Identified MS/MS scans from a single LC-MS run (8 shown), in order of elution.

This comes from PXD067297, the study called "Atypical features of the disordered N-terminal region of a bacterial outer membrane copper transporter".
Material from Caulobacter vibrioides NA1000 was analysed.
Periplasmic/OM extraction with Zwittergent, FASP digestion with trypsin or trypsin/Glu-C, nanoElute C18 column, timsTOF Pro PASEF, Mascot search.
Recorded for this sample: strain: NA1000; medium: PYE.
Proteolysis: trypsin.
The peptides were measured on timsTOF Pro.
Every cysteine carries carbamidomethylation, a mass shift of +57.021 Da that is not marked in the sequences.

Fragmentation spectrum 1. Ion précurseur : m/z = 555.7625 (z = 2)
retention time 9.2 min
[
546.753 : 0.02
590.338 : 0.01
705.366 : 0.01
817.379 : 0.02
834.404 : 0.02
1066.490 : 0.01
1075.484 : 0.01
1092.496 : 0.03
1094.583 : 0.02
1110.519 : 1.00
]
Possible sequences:
1. FEEDRGTTR | 90%
Theoretical neutral mass: 1109.5102 Da
Explained intensity: 94%
Cleavages seen: 3 of 8
From protein: Aldehyde dehydrogenase (CCNA_00424, A0A0H3C6U9)
Observed mass: 1109.510 Da
Annotated peaks:
| m/z | ion |
|---|---|
| 590.338 | y5 |
| 705.366 | y6 |
| 834.404 | y7 |
| 817.379 | y7-NH3 |
| 546.753 | parent-H2O²⁺ |
| 1110.519 | parent |

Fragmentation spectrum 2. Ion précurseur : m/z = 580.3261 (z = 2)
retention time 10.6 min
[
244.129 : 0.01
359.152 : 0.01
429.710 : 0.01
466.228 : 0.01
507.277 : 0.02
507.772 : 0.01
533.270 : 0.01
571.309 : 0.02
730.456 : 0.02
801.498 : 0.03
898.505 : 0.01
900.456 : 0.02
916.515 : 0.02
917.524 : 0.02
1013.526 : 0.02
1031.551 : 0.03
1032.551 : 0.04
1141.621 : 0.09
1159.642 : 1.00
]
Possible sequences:
1. KDDANRVTLK | 99%
Theoretical neutral mass: 1158.6357 Da
Explained intensity: 86%
Cleavages seen: 6 of 9
From protein: Small ribosomal subunit protein bS16 (rpsP, B8GVS9)
Observed mass: 1158.638 Da
Annotated peaks:
| m/z | ion |
|---|---|
| 730.456 | y6 |
| 801.498 | y7 |
| 916.515 | y8 |
| 1031.551 | y9 |
| 244.129 | b2 |
| 359.152 | b3 |
| 900.456 | b8 |
| 1013.526 | b9 |
| 507.277 | b9²⁺ |
| 898.505 | y8-H2O |
| 507.772 | y9-NH3²⁺ |
| 571.309 | parent-H2O²⁺ |
| 1159.642 | parent |

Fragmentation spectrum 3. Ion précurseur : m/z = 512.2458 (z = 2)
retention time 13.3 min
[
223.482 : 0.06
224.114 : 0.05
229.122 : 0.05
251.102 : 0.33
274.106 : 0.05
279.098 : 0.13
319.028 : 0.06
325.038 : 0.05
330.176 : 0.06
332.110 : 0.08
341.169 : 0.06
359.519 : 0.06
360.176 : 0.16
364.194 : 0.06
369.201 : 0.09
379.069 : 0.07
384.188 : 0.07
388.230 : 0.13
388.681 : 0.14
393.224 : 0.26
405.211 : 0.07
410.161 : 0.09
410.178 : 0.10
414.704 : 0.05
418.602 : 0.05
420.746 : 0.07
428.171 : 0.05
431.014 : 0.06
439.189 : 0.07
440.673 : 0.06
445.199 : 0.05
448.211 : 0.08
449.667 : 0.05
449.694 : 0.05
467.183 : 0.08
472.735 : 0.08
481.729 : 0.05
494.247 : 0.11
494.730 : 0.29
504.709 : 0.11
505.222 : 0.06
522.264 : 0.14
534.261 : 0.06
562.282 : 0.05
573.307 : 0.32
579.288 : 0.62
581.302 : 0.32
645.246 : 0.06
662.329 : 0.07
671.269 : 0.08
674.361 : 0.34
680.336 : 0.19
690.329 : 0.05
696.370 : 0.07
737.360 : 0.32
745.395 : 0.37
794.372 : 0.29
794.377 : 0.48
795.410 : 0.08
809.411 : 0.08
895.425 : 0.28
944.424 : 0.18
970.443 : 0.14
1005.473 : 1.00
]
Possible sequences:
1. DYATNAAAAR | 90%
Theoretical neutral mass: 1022.4781 Da
Explained intensity: 18%
Cleavages seen: 4 of 9
From protein: Thiazole synthase (thiG, B8GWN0)
Observed mass: 1022.477 Da
Annotated peaks:
| m/z | ion |
|---|---|
| 388.230 | y4 |
| 573.307 | y6 |
| 674.361 | y7 |
| 745.395 | y8 |
| 279.098 | b2 |
| 364.194 | y8-H2O²⁺ |
| 251.102 | a2 |

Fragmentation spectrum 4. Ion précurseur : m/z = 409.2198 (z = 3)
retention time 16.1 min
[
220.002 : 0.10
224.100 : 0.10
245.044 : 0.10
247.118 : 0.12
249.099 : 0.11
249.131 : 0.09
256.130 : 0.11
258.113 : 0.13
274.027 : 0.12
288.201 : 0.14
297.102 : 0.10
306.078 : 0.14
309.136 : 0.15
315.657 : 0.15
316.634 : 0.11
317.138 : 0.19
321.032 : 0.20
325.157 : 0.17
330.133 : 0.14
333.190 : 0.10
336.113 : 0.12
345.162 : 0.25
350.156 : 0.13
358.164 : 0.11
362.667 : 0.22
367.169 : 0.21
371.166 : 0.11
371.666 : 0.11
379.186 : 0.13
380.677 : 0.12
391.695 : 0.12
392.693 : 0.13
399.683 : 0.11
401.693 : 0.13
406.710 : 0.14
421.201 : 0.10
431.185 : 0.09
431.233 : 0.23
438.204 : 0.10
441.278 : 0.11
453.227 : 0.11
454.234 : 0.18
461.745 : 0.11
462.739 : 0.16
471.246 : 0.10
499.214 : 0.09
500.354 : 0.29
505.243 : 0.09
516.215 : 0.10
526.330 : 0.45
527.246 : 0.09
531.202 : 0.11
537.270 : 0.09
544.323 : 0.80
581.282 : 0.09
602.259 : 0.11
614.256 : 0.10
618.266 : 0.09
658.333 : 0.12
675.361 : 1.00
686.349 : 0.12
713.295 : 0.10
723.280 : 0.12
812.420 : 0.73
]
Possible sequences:
1. LATQHMIAQGR | 90%
Theoretical neutral mass: 1224.6397 Da
Explained intensity: 29%
Cleavages seen: 4 of 10
From protein: LacI-family transcriptional regulator SucR (CCNA_01195, A0A0H3C7J3)
Observed mass: 1224.638 Da
Annotated peaks:
| m/z | ion |
|---|---|
| 431.233 | y4 |
| 544.323 | y5 |
| 675.361 | y6 |
| 812.420 | y7 |
| 406.710 | y7²⁺ |
| 658.333 | y6-NH3 |
| 453.227 | int HMIA |

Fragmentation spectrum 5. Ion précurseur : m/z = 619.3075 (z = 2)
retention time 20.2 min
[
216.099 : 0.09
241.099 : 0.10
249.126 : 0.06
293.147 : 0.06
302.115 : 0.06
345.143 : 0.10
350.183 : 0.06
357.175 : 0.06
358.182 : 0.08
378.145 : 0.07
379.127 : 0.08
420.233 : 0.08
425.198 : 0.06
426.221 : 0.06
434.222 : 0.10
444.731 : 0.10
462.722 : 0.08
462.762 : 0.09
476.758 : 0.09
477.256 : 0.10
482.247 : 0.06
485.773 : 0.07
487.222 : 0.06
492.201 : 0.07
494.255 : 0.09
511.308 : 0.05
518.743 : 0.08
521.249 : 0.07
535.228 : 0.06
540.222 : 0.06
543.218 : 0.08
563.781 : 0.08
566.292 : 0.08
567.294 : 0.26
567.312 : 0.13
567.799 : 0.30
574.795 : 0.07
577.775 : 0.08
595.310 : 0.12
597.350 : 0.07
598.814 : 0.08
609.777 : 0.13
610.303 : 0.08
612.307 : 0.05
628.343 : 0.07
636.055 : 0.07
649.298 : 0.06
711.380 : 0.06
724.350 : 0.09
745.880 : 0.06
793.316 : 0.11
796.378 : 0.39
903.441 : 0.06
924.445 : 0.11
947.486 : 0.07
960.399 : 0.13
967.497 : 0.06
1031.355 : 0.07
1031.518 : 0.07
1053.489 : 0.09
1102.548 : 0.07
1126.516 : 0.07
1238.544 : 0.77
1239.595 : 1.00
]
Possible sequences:
1. LAEQSNLGDYK | 90%
Theoretical neutral mass: 1236.5986 Da
Explained intensity: 13%
Cleavages seen: 5 of 10
From protein: DUF4139 domain-containing protein (CCNA_01089, A0A0H3C7A5)
Observed mass: 1236.600 Da
Annotated peaks:
| m/z | ion |
|---|---|
| 425.198 | y3 |
| 595.310 | y5 |
| 796.378 | y7 |
| 924.445 | y8 |
| 462.722 | y8²⁺ |
| 1053.489 | y9 |
| 293.147 | y2-NH3 |
| 610.303 | parent-H2O²⁺ |

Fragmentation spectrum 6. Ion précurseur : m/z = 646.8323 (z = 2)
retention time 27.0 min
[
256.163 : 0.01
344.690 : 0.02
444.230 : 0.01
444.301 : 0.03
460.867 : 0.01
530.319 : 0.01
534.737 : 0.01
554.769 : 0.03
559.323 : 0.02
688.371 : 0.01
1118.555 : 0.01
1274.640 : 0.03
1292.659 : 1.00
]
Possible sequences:
1. ALAFSDEDRLR | 90%
Theoretical neutral mass: 1291.6521 Da
Explained intensity: 94%
Cleavages seen: 6 of 10
From protein: Coproporphyrinogen-III oxidase (hemN, A0A0H3C9G8)
Observed mass: 1291.650 Da
Annotated peaks:
| m/z | ion |
|---|---|
| 444.301 | y3 |
| 559.323 | y4 |
| 688.371 | y5 |
| 344.690 | y5²⁺ |
| 554.769 | y9²⁺ |
| 256.163 | b3 |
| 1118.555 | b10 |
| 1292.659 | parent |

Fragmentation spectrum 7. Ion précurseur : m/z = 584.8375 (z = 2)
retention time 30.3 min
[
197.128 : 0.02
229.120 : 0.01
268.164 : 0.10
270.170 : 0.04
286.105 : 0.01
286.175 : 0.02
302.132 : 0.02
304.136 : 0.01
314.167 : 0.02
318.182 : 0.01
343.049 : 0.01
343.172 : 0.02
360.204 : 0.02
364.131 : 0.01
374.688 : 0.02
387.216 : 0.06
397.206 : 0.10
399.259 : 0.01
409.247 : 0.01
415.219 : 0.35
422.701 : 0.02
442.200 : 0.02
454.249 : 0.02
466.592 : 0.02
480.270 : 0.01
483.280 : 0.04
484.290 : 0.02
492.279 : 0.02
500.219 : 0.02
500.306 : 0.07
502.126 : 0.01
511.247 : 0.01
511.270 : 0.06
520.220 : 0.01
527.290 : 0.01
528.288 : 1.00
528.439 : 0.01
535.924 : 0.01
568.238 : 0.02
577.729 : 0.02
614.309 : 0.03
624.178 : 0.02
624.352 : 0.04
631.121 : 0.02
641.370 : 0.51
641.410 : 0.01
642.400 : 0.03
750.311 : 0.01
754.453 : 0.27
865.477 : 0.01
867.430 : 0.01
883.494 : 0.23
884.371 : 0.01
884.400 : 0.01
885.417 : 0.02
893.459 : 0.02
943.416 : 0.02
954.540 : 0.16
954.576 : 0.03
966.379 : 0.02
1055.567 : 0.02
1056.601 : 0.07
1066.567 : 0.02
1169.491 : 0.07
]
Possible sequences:
1. ITAEIIPANAR | 99%
Theoretical neutral mass: 1167.6612 Da
Explained intensity: 75%
Cleavages seen: 7 of 10
From protein: Cobalt-zinc-cadmium resistance protein czcC (CCNA_02471, A0A0H3CAK6)
Observed mass: 1167.660 Da
Annotated peaks:
| m/z | ion |
|---|---|
| 360.204 | y3 |
| 528.288 | y5 |
| 641.370 | y6 |
| 754.453 | y7 |
| 883.494 | y8 |
| 954.540 | y9 |
| 1055.567 | y10 |
| 286.175 | b3 |
| 415.219 | b4 |
| 343.172 | y3-NH3 |
| 511.270 | y5-NH3 |
| 624.352 | y6-NH3 |
| 865.477 | y8-H2O |
| 197.128 | b2-H2O |
| 268.164 | b3-H2O |
| 397.206 | b4-H2O |
| 302.132 | int TAE |
| 314.167 | int AEI |

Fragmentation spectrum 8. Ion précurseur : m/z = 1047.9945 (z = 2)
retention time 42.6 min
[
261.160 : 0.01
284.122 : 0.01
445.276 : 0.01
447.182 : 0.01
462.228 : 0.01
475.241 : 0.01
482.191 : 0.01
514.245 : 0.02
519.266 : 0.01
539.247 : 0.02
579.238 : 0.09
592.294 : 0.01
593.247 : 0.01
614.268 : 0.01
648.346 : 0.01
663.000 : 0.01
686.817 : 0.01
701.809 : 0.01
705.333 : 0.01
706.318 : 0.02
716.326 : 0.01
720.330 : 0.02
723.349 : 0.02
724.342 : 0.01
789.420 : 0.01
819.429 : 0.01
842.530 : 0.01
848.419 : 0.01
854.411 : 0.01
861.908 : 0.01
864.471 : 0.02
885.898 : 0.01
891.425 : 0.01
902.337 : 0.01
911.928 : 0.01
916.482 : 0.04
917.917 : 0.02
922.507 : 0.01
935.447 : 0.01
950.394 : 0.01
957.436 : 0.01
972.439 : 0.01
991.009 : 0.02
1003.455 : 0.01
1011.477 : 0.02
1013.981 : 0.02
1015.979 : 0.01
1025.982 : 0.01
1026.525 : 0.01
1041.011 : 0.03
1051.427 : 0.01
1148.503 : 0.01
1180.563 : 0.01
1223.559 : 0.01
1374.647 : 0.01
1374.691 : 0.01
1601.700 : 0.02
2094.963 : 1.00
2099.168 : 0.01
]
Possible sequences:
1. LFSFNNPAGACPVCDGLGAK | 90%
Theoretical neutral mass: 2093.9663 Da
Explained intensity: 60%
Cleavages seen: 5 of 19
From protein: UvrABC system protein A (uvrA, A0A0H3CB72)
Observed mass: 2093.974 Da
Annotated peaks:
| m/z | ion |
|---|---|
| 445.276 | y5 |
| 720.330 | y7 |
| 686.817 | y14²⁺ |
| 917.917 | y18²⁺ |
| 261.160 | b2 |
| 723.349 | b6 |
| 891.425 | b8 |
| 705.333 | b6-H2O |
| 706.318 | b6-NH3 |
| 2094.963 | parent |